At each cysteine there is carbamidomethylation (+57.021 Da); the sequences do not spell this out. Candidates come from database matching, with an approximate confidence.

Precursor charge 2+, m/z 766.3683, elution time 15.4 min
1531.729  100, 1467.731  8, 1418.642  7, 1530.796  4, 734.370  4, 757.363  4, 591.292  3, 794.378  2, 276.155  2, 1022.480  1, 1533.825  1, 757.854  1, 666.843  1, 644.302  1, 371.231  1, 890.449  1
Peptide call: LKEEM(+15.99)FFTVDEK
Confidence in the match: probable
Other candidates: none found
Chemical formula: C69H106N14O23S
Monoisotopic mass: 1530.7276 Da
Error: -3.6 ppm
Intensity explained: 87%
Backbone bonds with an ion: 5 of 11
Measured neutral mass: 1530.722 Da
Residues the ladder does not order: K2-E3, E4-F6, T8-D10, E11-K12
Fragment assignments: 276.16 is y2; 371.23 is b3; 591.29 is y5; 734.37 is prec-CH4SO²⁺; 757.36 is prec-H2O²⁺; 757.85 is prec-NH3²⁺; 794.38 is b6; 1418.64 is y11; 1531.73 is prec

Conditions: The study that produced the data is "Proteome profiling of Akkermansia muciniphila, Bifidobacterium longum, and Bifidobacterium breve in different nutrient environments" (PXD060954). This sample is of Akkermansia muciniphila ATCC BAA-835 origin. The study asks how glycans shape growth and protein expression of Akkermansia muciniphila, Bifidobacterium breve and Bifidobacterium longum in monoculture and pairwise co-culture. Cultures were grown anaerobically for 24 h in BHI base medium alone or with glucose + N-acetylglucosamine, mucin or arabinoxylan, with three biological replicates each, and analysed by label-free proteomics. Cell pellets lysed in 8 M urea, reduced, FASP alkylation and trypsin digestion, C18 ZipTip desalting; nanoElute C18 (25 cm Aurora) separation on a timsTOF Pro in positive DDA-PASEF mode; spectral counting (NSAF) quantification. enzyme=trypsin. Measured on timsTOF Pro.